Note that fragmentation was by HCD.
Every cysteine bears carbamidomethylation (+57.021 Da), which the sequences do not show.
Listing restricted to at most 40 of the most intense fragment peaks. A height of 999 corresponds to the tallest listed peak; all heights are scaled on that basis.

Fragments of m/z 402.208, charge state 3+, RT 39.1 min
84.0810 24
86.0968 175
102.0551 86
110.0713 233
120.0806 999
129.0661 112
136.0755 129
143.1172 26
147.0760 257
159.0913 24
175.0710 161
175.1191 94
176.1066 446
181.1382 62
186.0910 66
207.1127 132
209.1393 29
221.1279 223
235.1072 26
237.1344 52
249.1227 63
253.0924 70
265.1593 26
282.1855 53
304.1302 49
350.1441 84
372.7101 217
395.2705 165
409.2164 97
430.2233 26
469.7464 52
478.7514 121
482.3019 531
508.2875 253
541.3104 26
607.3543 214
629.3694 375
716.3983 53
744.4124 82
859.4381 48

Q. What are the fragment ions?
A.
y1: 175.1191
y3: 409.2164
y4: 508.2875
y5: 607.3543
y6: 744.4124
y6++: 372.7101
y7: 859.4381
y7++: 430.2233
y8++: 478.7514
b2: 249.1227
y8-H2O++: 469.7464
a2: 221.1279
int. YA-CO: 207.1127
int. HV-CO: 209.1393
int. YA: 235.1072
int. HV: 237.1344
int. DH: 253.0924
int. PDH: 350.1441
imm H: 110.0713
imm F: 120.0806
imm Y: 136.0755

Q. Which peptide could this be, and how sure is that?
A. FTPDHVVYAR (prob. 0.99)